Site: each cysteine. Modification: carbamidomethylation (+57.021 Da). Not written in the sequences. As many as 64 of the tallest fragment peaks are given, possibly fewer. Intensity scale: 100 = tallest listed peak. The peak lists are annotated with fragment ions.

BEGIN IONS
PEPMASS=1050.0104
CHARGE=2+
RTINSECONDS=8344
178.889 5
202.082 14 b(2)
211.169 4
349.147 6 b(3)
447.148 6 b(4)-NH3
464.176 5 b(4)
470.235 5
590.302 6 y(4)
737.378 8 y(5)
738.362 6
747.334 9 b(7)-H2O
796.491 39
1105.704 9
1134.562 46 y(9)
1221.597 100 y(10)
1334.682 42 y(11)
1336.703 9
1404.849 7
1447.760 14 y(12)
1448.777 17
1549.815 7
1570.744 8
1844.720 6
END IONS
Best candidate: SNFDSTLISPNSVFSQWR[Methyl]
Match confidence: 85%
Alternative assignments: something unlisted (confidence 15%)
Modified residues: methylation on R18
Calculated monoisotopic mass: 2098.0120 Da
Precursor mass error: -2.7 ppm
Matched intensity: 68%
Backbone bonds with an ion: 9 of 17
Species: Homo sapiens

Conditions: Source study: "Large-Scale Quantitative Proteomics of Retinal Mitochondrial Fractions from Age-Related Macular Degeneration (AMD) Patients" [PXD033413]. Material from Homo sapiens was analysed. The peptides result from digestion with trypsin. The spectra were recorded on Orbitrap Fusion Lumos.